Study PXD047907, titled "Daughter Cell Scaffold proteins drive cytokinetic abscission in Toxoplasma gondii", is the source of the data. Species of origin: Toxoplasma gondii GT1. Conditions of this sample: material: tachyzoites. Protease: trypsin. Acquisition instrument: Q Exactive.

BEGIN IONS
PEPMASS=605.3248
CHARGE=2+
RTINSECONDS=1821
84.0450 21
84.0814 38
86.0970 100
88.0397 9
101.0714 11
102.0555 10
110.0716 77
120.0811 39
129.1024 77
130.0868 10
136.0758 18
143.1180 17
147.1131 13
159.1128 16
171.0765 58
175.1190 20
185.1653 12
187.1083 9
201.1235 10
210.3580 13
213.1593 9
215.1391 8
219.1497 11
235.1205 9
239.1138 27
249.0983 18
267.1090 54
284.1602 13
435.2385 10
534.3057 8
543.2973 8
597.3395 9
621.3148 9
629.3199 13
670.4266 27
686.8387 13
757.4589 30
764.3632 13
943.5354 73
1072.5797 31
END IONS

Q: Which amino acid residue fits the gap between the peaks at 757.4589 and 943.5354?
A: Measured gap 186.0765 versus residue mass 186.0793: a match to tryptophan (W).

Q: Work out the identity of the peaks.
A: 175.1190 is y1 +R, 670.4266 is y6, 757.4589 is y7 +S, 943.5354 is y8 +W, 1072.5797 is y9 +E, 267.1090 is b2 +HE, 249.0983 is b2-H2O, 239.1138 is a2, 215.1391 is int(LT), 84.0450 is E-H2O immonium, 86.0970 is L/I immonium, 102.0555 is E immonium, 110.0716 is H immonium

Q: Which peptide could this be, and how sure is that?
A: HEWSPALTIR [99%]

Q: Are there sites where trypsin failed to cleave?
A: It has none.